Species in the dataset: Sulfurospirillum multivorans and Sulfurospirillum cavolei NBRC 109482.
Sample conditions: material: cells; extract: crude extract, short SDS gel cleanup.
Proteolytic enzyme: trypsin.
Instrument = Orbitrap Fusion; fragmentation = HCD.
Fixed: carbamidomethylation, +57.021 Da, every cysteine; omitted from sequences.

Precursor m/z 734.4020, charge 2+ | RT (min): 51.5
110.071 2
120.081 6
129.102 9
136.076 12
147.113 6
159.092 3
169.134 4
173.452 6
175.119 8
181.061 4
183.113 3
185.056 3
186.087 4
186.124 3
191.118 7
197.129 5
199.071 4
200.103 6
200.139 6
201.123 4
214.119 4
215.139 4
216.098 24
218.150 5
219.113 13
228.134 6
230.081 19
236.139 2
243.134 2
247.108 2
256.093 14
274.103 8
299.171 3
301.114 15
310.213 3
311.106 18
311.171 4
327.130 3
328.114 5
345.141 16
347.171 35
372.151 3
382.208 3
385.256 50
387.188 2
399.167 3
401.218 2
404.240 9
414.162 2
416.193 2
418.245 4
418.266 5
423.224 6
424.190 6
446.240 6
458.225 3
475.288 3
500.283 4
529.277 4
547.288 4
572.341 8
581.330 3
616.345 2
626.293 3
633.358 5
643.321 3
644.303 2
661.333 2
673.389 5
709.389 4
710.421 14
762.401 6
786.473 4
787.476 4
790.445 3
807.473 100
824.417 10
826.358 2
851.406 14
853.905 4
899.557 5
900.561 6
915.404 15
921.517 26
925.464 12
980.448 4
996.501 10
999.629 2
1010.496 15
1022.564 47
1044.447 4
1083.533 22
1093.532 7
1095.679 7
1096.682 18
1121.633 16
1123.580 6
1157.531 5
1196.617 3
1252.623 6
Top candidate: FAQVTNPPIDPIR
Certainty: very strong, 99%
Molecular formula: C67H106N18O19
Theoretical neutral mass: 1466.7882 Da
Explained intensity: 49%
Bonds covered: 9 of 12
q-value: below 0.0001
Measured neutral mass: 1466.789 Da
Order not shown by the fragments: F1-A2, P8-I9, P11-I12
Peak annotations: imm F (120.081) | y1 (175.119) | internal VT-H2O (183.113) | a2 (191.118) | internal AQ (200.103) | internal QV-CO (200.139) | internal VT (201.123) | internal TN (216.098) | b2 (219.113) | internal QV (228.134) | internal AQV (299.171) | b3 (347.171) | y3 (385.256) | y7^2+ (404.240) | a4 (418.245) | internal PPID (423.224) | b4 (446.240) | y4 (500.283) | b5-H2O (529.277) | b5 (547.288) | y11-H2O^2+ (616.345) | b6-H2O (643.321) | b6-NH3 (644.303) | b6 (661.333) | y6 (710.421) | y7-NH3 (790.445) | y7 (807.473) | y8 (921.517) | y9 (1022.564) | y10 (1121.633)
Likely interfering peptide: DSALSAYESAGASLK/2 at m/z 735.36, with y1 (147.113) | b3 (274.103) | b4 (387.188) | y4 (418.266) | y5 (475.288) | y7 (633.358) | y8 (762.401) | y9 (925.464) | y10 (996.501) | y11 (1083.533) | y12 (1196.617)